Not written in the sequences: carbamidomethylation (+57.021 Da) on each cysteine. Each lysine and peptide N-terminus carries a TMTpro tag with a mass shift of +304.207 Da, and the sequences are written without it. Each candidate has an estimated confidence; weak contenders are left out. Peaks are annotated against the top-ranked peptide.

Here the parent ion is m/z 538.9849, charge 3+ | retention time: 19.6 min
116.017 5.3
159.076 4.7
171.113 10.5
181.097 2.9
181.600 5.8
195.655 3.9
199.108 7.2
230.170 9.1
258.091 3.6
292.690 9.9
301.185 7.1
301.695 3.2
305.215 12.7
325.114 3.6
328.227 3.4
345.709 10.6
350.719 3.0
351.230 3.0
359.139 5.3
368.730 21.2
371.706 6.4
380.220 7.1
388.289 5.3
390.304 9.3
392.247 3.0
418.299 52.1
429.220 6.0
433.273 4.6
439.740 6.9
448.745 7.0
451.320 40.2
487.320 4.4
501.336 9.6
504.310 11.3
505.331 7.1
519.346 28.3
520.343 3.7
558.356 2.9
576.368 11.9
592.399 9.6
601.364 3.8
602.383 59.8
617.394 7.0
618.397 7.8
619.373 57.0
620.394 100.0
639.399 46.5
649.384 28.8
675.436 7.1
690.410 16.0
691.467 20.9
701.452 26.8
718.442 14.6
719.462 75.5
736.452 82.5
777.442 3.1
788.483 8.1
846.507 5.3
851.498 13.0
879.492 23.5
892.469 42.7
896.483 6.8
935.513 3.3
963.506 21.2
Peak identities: b3 620.394 | y4 736.452 | b4 719.462 | b3-18 602.383 | b1 418.299 | y3 639.399 | y1 451.320 | b2 519.346 | b4-18 701.452 | b5 879.492 | y4^2+ 368.730 | a4 691.467 | y4-18 718.442 | a5 851.498 | cleaved tag 305.215 | internal PT-28 171.113 | a3 592.399 | b2-18 501.336 | a1 390.304 | internal PT 199.108 | y5^2+ 448.745 | y5-18^2+ 439.740 | y5 896.483 | internal CPT 359.139 | y2-18 520.343 | internal CP 258.091 | internal PT-18 181.097
Proposed peptide: LTTVCPTSK
Assignment confidence: 99%
Mods: only the fixed ones
Formula: C58[13C]14H125N13[15N]4O21S
Precursor error: +1.3 ppm
Explained intensity: 66%
From protein: Proto-oncogene tyrosine-protein kinase Src (Src, P05480)
Precursor neutral mass: 1613.933 Da
Order taken from the database: T7-S8

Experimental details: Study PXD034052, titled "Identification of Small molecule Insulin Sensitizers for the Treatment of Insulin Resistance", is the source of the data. The sample under study is from Mus musculus. Reduction, alkylation, SP3 cleanup, trypsin/Lys-C digestion, TMTpro-16plex labelling, pooling, basic pH reverse-phase fractionation (24 fractions, 12 analysed), stage-tip desalting, LC-MS/MS on Orbitrap Eclipse. Sample details: multiplex: pooled TMTpro-16plex channels of mixed experimental conditions. The enzyme used for digestion was trypsin. The peptide ions were fragmented by HCD; the mass spectrometer was Orbitrap Eclipse.